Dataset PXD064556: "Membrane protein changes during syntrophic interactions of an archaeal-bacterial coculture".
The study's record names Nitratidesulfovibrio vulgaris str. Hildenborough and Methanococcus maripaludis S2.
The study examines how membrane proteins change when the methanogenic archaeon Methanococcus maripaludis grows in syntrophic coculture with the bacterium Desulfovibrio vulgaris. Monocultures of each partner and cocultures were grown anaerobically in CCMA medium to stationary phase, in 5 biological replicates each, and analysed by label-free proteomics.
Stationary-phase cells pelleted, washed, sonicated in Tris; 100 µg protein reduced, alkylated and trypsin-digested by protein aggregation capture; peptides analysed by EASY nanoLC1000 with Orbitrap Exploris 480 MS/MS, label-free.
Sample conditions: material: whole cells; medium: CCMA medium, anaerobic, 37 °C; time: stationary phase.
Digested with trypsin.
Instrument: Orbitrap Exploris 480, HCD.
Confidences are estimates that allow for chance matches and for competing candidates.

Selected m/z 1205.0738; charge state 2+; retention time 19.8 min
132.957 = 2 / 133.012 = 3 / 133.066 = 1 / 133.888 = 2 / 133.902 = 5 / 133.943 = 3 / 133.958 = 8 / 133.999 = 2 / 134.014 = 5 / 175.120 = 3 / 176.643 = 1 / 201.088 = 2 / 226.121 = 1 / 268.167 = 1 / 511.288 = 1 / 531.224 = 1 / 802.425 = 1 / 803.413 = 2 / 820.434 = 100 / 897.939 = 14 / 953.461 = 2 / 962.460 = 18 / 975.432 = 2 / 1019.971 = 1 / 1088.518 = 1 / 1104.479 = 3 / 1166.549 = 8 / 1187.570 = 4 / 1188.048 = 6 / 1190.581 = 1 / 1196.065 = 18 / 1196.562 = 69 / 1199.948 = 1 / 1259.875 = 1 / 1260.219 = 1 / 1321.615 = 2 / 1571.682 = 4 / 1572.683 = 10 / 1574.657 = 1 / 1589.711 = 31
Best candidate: QNKDEPGYRPMSADPGSSVAFR
Match probability: 90%
Monoisotopic mass: 2408.1179 Da | Bond coverage: 6 of 21 | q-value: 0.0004 | From protein: Malate synthase G (glcB, Q72E78) | Organism: Nitratidesulfovibrio vulgaris
Marked peaks: 175.120 (y1), 820.434 (y8), 1321.615 (y13), 897.939 (y17^2), 962.460 (y18^2), 1019.971 (y19^2), 1088.518 (b9), 1589.711 (b14), 802.425 (y8-18), 803.413 (y8-17), 953.461 (y18-18^2), 1572.683 (b14-17), 1196.065 (prec-18^2), 1196.562 (prec-17^2)